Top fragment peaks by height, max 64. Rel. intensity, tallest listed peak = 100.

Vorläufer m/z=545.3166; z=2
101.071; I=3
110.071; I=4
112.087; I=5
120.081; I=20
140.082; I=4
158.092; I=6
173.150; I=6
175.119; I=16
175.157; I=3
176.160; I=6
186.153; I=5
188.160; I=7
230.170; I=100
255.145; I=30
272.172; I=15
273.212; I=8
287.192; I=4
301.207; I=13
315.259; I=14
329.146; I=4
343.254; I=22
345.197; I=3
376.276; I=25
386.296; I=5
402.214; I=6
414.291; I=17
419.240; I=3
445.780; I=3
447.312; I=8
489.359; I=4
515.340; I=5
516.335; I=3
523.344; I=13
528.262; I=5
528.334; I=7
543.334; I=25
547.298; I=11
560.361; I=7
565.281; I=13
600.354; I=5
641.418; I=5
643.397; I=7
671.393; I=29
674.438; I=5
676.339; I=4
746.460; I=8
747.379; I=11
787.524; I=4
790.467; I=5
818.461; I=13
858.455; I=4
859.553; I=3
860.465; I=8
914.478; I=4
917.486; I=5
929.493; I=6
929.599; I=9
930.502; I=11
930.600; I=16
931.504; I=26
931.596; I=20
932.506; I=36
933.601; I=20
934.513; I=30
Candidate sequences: {"(+229.16)-LAEQFPR": "high, 99%"}
Chemical formula: C47[13C]4H81N12[15N]O13
Calculated monoisotopic mass: 1088.6181 Da
Precursor error: +0.5 ppm
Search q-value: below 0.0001
Species: Rattus norvegicus
Neutral mass: 1088.619 Da
Order not shown by the fragments: none
Annotated peaks:
m/z 101.071: imm Q
m/z 112.087: imm R-NH3
m/z 120.081: imm F
m/z 158.092: y1-NH3
m/z 175.119: y1
m/z 230.170: cleaved tag
m/z 255.145: y2-NH3
m/z 272.172: y2
m/z 315.259: a1
m/z 329.146: internal AEQ
m/z 343.254: b1
m/z 386.296: a2
m/z 402.214: y3-NH3
m/z 414.291: b2
m/z 419.240: y3
m/z 515.340: a3
m/z 543.334: b3
m/z 547.298: y4
m/z 643.397: a4
m/z 671.393: b4
m/z 676.339: y5
m/z 747.379: y6
m/z 790.467: a5
m/z 818.461: b5

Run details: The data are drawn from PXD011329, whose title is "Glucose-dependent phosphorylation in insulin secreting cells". Organism of origin: Rattus norvegicus. RIPA lysis, TCEP reduction, iodoacetamide alkylation, methanol/chloroform precipitation, trypsin/LysC digestion, TMT10plex labelling and pooling, TiO2 phosphopeptide enrichment; nano RP-LC MS/MS on an LTQ Orbitrap Elite with C18 PepMap columns. Recorded for this sample: strain: INS-1E; material: cell lysate; medium: Krebs-Ringer bicarbonate HEPES buffer; multiplexed conditions: high glucose 16.7 mM and low glucose 2.5 mM at 5, 30 and 60 min. Protein digestion was performed with trypsin. The measurements were made on LTQ Orbitrap Elite.